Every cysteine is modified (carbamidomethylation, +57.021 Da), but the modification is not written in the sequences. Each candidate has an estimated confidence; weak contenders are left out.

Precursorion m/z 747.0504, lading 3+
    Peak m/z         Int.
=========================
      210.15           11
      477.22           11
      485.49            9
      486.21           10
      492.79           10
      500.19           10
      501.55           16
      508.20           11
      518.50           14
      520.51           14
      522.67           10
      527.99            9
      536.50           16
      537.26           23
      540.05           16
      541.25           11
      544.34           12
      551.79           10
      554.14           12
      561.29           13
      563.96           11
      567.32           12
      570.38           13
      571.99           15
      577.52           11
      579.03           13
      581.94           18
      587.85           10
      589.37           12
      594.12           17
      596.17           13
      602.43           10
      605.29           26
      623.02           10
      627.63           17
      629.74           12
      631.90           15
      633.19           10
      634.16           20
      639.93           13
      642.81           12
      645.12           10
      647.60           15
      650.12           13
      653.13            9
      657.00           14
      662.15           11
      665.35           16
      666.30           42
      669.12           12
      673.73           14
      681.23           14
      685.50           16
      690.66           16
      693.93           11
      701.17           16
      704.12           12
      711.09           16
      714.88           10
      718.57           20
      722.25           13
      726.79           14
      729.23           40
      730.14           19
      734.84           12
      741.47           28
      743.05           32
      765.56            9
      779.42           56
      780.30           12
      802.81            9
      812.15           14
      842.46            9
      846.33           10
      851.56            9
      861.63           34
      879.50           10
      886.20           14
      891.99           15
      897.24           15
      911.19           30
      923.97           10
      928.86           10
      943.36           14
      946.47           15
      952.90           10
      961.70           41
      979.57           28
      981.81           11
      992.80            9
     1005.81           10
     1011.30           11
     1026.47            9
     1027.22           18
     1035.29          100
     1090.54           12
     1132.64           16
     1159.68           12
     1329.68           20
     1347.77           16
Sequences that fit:
#1 AVFTVVRDDEQSILEQFSR (confidence 0.99)
Elemental formula: C98H155N27O33 | Share of listed intensity explained: 28% | Cleavages seen: 11 of 18 | Taxon: Pogona vitticeps
Assignments: y_4 (537.26); a_6 (589.37); y_5 (666.30); y_6 (779.42); y_6 iso1 (780.30); y_13++ (812.15); y_14++ (861.63); y_15++ (911.19); y_16++ (961.70); y_8 (979.57); y_17++ (1035.29); b_10 (1132.64); b_12-H2O (1329.68); b_12 (1347.77)

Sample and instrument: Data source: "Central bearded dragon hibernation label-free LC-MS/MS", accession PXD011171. The sample is from Pogona vitticeps. Cleavage enzyme: trypsin. Instrument of acquisition: Orbitrap Fusion Lumos. Fragment masses are of low resolution, good to about 0.5 m/z.